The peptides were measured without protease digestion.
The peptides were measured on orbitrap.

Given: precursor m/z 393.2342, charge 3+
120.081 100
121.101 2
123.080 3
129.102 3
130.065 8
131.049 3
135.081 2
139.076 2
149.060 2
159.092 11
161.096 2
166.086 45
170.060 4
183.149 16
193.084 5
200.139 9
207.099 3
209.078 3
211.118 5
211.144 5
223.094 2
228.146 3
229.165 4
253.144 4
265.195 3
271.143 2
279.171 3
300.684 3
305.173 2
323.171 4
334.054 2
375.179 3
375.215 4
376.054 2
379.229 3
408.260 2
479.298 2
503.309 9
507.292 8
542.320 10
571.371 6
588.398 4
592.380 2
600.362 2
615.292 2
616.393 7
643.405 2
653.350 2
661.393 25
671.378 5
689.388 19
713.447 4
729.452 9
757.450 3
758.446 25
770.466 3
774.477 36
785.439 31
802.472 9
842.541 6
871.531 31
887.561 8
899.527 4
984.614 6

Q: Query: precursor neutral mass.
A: Result 1176.681 Da; calc: (m/z − 1.00728) × 3.

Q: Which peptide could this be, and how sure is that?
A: ARFKWPLLF (0.99)

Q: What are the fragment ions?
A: 120.081 immonium F, 159.092 immonium W, 166.086 y1, 211.118 b2-NH3, 228.146 b2, 279.171 y2, 375.215 b3, 503.309 b4, 661.393 a5, 671.378 b5-H2O, 689.388 b5, 871.531 a7, 899.527 b7

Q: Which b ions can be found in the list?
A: b2, b3, b4, b5 and b7.

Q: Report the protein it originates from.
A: Unconventional myosin-VIIa (MYO7A, Q13402), residues 1462 to 1470.

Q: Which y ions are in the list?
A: y1 and y2.

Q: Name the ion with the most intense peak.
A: Identity of m/z 120.081: immonium F - the immonium ion of phenylalanine.